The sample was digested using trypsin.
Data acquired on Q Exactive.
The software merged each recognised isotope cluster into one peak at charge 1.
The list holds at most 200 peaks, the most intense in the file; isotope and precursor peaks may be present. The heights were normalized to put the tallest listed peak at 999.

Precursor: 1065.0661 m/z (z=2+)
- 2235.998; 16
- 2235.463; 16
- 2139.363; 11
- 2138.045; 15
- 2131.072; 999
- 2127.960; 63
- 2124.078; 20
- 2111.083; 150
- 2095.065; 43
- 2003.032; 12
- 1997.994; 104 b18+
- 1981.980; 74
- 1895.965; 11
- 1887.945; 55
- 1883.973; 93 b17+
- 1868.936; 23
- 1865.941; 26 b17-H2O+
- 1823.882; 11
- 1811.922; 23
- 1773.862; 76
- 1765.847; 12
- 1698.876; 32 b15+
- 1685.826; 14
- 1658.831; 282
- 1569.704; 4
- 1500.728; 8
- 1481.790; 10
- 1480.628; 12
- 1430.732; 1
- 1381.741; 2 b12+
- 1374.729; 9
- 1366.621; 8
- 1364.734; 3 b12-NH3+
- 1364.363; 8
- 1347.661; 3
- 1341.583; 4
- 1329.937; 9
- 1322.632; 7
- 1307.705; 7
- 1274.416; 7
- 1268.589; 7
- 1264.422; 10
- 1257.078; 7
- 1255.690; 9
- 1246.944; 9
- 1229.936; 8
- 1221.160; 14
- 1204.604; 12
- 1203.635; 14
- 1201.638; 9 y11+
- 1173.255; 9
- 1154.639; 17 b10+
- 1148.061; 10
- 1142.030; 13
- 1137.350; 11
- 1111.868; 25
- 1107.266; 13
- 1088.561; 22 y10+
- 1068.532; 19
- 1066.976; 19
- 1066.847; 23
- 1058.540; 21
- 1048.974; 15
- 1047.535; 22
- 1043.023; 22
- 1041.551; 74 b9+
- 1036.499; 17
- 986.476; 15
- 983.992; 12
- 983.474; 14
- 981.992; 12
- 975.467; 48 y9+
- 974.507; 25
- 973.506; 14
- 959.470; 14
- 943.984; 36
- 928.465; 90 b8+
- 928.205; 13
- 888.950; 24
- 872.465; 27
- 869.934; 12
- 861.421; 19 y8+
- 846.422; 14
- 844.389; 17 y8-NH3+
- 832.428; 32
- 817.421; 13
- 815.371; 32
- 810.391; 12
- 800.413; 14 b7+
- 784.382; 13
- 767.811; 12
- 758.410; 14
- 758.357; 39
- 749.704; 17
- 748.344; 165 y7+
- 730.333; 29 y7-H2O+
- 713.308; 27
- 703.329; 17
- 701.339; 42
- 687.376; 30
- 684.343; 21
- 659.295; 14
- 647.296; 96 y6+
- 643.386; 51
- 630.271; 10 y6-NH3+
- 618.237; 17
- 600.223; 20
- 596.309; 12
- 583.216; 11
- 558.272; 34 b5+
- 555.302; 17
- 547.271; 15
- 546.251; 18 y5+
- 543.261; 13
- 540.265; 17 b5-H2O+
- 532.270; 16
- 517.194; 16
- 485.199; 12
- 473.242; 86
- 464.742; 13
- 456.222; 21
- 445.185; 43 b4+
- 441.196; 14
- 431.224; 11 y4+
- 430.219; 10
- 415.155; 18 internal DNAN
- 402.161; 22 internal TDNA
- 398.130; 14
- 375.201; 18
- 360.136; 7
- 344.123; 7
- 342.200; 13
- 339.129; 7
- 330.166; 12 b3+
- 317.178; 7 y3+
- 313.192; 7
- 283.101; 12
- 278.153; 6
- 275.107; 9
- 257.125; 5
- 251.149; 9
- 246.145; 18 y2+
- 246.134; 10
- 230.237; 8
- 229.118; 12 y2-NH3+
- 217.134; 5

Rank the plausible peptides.
TIDDLKNQILNLTTDNANI
Certainty: 0.99

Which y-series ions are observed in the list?
y2, y3, y4, y5, y6, y7, y8, y9, y10 and y11.

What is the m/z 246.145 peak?
That peak, m/z 246.145, is y2+: the last 2 residues (NI), charge 1+.

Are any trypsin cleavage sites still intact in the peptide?
1, namely after K6.

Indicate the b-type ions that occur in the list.
b3, b4, b5, b7, b8, b9, b10, b12, b15, b17 and b18.